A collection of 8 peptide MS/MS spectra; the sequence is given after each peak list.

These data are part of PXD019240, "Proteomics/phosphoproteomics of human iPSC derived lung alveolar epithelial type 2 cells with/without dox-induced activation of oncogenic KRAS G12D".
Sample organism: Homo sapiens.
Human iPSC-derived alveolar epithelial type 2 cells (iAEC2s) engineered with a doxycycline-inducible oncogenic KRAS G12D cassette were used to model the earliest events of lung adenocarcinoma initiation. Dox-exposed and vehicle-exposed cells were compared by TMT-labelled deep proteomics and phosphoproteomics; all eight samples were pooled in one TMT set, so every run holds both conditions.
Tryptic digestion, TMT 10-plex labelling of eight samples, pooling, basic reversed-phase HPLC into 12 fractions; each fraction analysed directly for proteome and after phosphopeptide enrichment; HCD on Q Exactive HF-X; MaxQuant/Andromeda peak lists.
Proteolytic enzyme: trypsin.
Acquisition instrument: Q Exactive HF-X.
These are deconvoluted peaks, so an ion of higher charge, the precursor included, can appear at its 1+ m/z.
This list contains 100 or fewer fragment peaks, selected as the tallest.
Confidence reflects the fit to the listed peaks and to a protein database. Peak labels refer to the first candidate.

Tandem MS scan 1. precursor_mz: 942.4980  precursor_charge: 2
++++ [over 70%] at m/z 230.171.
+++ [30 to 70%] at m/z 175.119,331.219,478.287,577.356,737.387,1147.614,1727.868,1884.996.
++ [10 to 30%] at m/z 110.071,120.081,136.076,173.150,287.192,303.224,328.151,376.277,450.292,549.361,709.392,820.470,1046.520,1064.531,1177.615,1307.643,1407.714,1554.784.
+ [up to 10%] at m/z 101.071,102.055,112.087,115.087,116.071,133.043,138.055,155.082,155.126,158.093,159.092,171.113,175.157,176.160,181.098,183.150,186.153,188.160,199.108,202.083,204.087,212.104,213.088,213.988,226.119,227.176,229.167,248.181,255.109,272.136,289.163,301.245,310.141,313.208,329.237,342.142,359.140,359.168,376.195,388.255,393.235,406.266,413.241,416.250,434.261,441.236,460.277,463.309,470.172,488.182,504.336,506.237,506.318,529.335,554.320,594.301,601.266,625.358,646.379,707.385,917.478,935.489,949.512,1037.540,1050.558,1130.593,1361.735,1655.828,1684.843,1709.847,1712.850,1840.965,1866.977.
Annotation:
* 230.17 = intact tag
* 478.29 = b2
* 331.22 = b1
* 1147.61 = y10
* 577.36 = b3
* 737.39 = b4
* 175.12 = y1
* 1307.64 = y11
* 1064.53 = b7
* 303.22 = a1
* 1046.52 = b7-H2O
* 120.08 = imm. F
* 450.29 = a2
* 549.36 = a3
* 820.47 = y7
* 709.39 = a4
* 1177.62 = b8
* 328.15 = internal-PTE
* 441.24 = internal-PTEI
* 272.14 = y2-NH3
* 594.30 = y5
* 310.14 = internal-PTE-H2O
* 376.20 = y3
* 158.09 = y1-NH3
* 917.48 = b6-H2O
* 707.39 = y6
* 460.28 = b2-H2O
* 133.04 = imm. C(cam)
* 112.09 = imm. R-NH3
* 181.10 = internal-PT-H2O
* 488.18 = internal-C[Carbamidomethyl]PTE
* 359.17 = y3-NH3
* 289.16 = y2
* 949.51 = y8
* 102.06 = imm. E
* 1050.56 = y9
* 554.32 = internal-PTEII
* 935.49 = b6
* 506.24 = y4-NH3
* 625.36 = internal-PTEIIA
* 1130.59 = y10-NH3
* 199.11 = internal-PT
* 171.11 = internal-PT-CO
* 202.08 = internal-SN
* 359.14 = internal-C[Carbamidomethyl]PT
* 1361.74 = b10
* 227.18 = internal-II
Sequence: [TMT6plex]-TFVC[Carbamidomethyl]PTEIIAFSNR
Est. probability: 0.99
Cleavages seen: 13 of 13 | Protein's organism: Homo sapiens

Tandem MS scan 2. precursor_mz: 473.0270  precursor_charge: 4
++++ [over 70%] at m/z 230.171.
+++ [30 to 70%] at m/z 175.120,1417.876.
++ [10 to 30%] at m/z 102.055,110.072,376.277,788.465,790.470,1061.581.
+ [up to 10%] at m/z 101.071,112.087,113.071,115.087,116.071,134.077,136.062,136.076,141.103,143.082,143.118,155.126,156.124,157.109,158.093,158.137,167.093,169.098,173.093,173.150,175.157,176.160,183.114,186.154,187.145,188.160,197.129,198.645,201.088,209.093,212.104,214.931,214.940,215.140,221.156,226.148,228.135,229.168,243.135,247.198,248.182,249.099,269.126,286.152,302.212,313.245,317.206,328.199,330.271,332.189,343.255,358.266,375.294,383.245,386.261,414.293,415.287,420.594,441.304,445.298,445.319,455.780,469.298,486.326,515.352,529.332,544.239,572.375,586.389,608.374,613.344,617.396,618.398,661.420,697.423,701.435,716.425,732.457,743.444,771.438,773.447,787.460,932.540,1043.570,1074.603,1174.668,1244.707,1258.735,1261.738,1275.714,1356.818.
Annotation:
* 230.17 = intact tag
* 175.12 = y1
* 1061.58 = y7
* 102.06 = imm. E
* 112.09 = imm. R-NH3
* 932.54 = y6
* 158.09 = y1-NH3
* 358.27 = b1
* 101.07 = imm. Q
* 330.27 = a1
* 1174.67 = y8
* 732.46 = y4
* 469.30 = b2-NH3
* 486.33 = b2
* 515.35 = y2-NH3
* 1043.57 = y7-H2O
* 586.39 = a3
* 1275.71 = y9
* 302.21 = y3^2
* 157.11 = y1-H2O
* 697.42 = b4-H2O
Sequence: [TMT6plex]-KQQTLEAEEAK[TMT6plex]R
Est. probability: 0.95
Cleavages seen: 9 of 11 | Protein's organism: Homo sapiens

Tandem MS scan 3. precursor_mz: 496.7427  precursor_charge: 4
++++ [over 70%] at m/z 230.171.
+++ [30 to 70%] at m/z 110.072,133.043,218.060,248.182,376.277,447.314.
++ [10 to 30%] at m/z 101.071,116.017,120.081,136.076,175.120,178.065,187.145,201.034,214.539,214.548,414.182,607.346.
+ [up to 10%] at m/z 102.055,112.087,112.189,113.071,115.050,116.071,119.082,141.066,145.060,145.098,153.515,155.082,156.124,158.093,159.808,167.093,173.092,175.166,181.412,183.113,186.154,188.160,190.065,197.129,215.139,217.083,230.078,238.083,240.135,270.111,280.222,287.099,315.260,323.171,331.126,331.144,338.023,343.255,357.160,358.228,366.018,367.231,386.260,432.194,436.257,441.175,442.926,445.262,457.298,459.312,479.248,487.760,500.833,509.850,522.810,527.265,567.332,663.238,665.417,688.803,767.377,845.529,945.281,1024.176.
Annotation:
* 230.17 = intact tag
* 376.28 = y1
* 447.31 = y2
* 218.06 = b2
* 133.04 = imm. C(cam)
* 414.18 = b4-H2O
* 607.35 = y3
* 287.10 = internal-GGGD
* 190.07 = a2
* 331.14 = b3
* 432.19 = b4
* 767.38 = y4
* 230.08 = internal-GGD
* 331.13 = internal-GGDT
* 527.27 = b5-H2O
Sequence: GC[Carbamidomethyl]ITIIGGGDTATC[Carbamidomethyl]C[Carbamidomethyl]AK[TMT6plex]
Est. probability: 0.90
Cleavages seen: 7 of 16 | Protein's organism: Homo sapiens

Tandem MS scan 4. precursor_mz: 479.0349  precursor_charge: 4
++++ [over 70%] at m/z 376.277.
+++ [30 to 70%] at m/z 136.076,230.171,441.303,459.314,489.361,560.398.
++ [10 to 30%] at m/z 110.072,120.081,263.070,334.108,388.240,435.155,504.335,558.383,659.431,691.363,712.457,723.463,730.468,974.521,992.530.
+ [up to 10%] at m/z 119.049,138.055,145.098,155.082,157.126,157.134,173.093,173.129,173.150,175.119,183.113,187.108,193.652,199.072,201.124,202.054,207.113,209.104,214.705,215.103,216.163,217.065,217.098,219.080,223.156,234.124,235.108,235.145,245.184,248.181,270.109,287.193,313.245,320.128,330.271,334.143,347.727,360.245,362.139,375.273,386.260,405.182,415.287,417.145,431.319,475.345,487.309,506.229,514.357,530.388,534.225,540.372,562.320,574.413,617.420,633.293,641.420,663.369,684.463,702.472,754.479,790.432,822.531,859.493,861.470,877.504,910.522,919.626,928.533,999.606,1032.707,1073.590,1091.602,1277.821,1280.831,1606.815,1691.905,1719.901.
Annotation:
* 376.28 = y1
* 230.17 = intact tag
* 136.08 = imm. Y
* 489.36 = y2
* 441.30 = b2-H2O
* 560.40 = y3
* 459.31 = b2
* 558.38 = b3
* 263.07 = internal-M[Oxidation]D
* 723.46 = y4
* 659.43 = b4
* 334.11 = internal-AM[Oxidation]D
* 435.16 = internal-TAM[Oxidation]D
* 730.47 = b5
* 992.53 = b7
* 974.52 = b7-H2O
* 712.46 = b5-H2O
* 928.53 = b7-CH4SO
* 530.39 = a3
* 207.11 = internal-YA-CO
* 362.14 = internal-M[Oxidation]DV
* 330.27 = a1
* 822.53 = y5
* 859.49 = b6-H2O
* 641.42 = b4-H2O
* 877.50 = b6
* 219.08 = internal-AM[Oxidation]
* 431.32 = a2
* 235.11 = internal-YA
* 187.11 = internal-DV-CO
* 201.12 = internal-TV
* 173.09 = internal-TA
* 540.37 = b3-H2O
* 145.10 = internal-TA-CO
* 320.13 = internal-TAM[Oxidation]
* 1073.59 = b8-H2O
* 1091.60 = b8
* 173.13 = internal-TV-CO
* 183.11 = internal-TV-H2O
* 702.47 = a5
* 245.18 = y2^2
* 215.10 = internal-DV
* 155.08 = internal-TA-H2O
Sequence: K[TMT6plex]TVTAM[Oxidation]DVVYALK[TMT6plex]
Est. probability: 0.98
Cleavages seen: 11 of 12 | Protein's organism: Homo sapiens

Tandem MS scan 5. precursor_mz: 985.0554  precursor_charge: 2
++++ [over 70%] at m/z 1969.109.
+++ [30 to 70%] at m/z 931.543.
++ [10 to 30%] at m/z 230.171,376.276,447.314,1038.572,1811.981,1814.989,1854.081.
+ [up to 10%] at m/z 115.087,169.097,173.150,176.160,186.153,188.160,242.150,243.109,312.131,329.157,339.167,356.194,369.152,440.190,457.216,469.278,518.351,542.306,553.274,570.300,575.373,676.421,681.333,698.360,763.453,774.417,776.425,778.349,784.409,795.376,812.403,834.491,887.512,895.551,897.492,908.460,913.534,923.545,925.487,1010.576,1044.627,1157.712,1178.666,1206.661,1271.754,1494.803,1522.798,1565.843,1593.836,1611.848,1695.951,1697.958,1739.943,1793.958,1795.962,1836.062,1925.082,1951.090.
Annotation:
* 1969.11 = parent
* 931.54 = y8
* 230.17 = intact tag
* 1854.08 = y17
* 376.28 = y1
* 447.31 = y2
* 1038.57 = b10
* 1010.58 = a10
* 1044.63 = y9
* 897.49 = a9
* 575.37 = y4
* 763.45 = y6
* 925.49 = b9
* 329.16 = b3
* 812.40 = b8
* 440.19 = b5-NH3
* 676.42 = y5
* 518.35 = y3
* 1565.84 = a17
* 356.19 = internal-LQN
* 834.49 = y7
* 795.38 = b8-NH3
* 553.27 = b6-NH3
* 908.46 = b9-NH3
* 1494.80 = a16
* 1593.84 = b17
* 698.36 = b7
* 913.53 = y8-H2O
* 1157.71 = y10
* 1271.75 = y11
* 242.15 = internal-LQ
* 1836.06 = y17-H2O
* 312.13 = b3-NH3
* 681.33 = b7-NH3
* 570.30 = b6
* 1178.67 = a12
* 1522.80 = b16
* 369.15 = b4-NH3
* 243.11 = internal-QN
* 469.28 = internal-LQNI
* 1206.66 = b12
* 542.31 = a6
* 784.41 = a8
* 457.22 = b5
* 169.10 = internal-PA
Sequence: DGRGALQNIIPASTGAAK[TMT6plex]
Est. probability: 0.99
Cleavages seen: 15 of 17 | Protein's organism: Homo sapiens

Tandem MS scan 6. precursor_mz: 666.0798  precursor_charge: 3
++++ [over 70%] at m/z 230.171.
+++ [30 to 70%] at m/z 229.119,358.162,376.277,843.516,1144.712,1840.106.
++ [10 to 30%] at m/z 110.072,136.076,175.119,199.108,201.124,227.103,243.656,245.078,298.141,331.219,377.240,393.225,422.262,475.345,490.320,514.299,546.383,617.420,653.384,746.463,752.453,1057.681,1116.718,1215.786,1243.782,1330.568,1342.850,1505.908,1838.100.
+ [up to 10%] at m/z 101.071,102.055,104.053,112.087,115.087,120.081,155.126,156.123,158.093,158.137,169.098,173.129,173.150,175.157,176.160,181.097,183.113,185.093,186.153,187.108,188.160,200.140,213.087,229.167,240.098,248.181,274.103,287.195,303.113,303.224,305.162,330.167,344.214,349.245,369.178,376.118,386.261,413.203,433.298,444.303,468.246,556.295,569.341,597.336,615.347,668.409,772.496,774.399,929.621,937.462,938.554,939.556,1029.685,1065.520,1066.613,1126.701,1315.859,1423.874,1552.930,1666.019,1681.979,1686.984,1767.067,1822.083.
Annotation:
* 230.17 = intact tag
* 376.28 = y1
* 1144.71 = b6
* 653.38 = y4
* 1243.78 = b7
* 490.32 = y3
* 136.08 = imm. Y
* 1215.79 = a7
* 1342.85 = b8
* 1057.68 = b5
* 1505.91 = b9
* 1116.72 = a6
* 331.22 = b1
* 752.45 = y5
* 101.07 = imm. Q
* 1029.69 = a5
* 929.62 = b4
* 433.30 = y2
* 444.30 = b2
* 303.22 = a1
* 1126.70 = b6-H2O
* 1423.87 = y9
* 939.56 = y7+i
* 1066.61 = y8
* 938.55 = y7
Sequence: [TMT6plex]-TLQK[TMT6plex]QSVVYGGK[TMT6plex] picked at isotope +1
Est. probability: 0.99
Cleavages seen: 11 of 11 | Protein's organism: Homo sapiens

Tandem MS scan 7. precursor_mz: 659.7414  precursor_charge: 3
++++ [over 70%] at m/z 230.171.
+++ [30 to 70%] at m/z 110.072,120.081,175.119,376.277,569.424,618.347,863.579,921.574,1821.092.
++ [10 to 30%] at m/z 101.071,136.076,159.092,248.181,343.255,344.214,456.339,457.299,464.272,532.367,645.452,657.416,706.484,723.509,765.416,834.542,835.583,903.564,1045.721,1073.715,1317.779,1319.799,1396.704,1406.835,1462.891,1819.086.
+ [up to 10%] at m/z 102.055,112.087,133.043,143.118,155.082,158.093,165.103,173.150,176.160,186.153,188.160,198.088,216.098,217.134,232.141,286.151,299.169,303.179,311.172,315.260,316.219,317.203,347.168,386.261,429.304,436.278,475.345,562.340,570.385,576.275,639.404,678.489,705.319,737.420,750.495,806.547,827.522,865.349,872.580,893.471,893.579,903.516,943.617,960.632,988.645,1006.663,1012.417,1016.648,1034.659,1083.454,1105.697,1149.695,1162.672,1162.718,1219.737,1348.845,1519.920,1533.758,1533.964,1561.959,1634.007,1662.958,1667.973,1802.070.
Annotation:
* 230.17 = intact tag
* 175.12 = y1
* 1319.80 = y10
* 344.21 = b1
* 457.30 = b2
* 136.08 = imm. Y
* 657.42 = b4
* 1406.84 = y11
* 570.39 = b3
* 158.09 = y1-NH3
* 429.30 = a2
* 1519.92 = y12
* 303.18 = y3
* 1149.70 = y8
* 316.22 = a1
* 827.52 = b6
* 286.15 = y3-NH3
* 112.09 = imm. R-NH3
* 639.40 = b4-H2O
Sequence: [TMT6plex]-NLLSVAYK[TMT6plex]NVIGAR picked at isotope +1
Est. probability: 0.85
Cleavages seen: 7 of 13 | Protein's organism: Homo sapiens

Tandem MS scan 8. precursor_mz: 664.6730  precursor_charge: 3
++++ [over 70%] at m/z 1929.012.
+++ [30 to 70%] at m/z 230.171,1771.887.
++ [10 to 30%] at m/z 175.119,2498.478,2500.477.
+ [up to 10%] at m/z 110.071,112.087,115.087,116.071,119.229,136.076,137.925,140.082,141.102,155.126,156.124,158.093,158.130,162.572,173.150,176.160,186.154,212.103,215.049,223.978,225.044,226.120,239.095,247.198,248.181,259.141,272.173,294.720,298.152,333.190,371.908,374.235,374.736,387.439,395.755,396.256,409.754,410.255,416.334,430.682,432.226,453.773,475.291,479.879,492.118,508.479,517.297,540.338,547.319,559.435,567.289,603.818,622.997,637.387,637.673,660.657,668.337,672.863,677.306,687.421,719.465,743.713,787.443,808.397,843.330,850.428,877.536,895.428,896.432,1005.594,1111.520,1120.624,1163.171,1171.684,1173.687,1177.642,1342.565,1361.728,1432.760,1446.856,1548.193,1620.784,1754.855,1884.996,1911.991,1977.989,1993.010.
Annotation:
* 230.17 = intact tag
* 175.12 = y1
* 1177.64 = b7
* 567.29 = y5
* 158.09 = y1-NH3
* 1361.73 = b9-CH4SO
* 719.47 = a2
* 1120.62 = b6
* 136.08 = imm. Y
* 1432.76 = b10-CH4SO
* 517.30 = b5^2
* 559.44 = a1
* 374.24 = b2^2
* 259.14 = y2-NH3
* 112.09 = imm. R-NH3
* 333.19 = y3
* 668.34 = y6
* 808.40 = y8-CH4SO
* 895.43 = y9-CH4SO
* 409.75 = b3^2
Sequence: [TMT6plex]-K[TMT6plex]C[Carbamidomethyl]ASQSGM[Oxidation]TAYGTR
Est. probability: 0.99
Cleavages seen: 9 of 13 | Protein's organism: Homo sapiens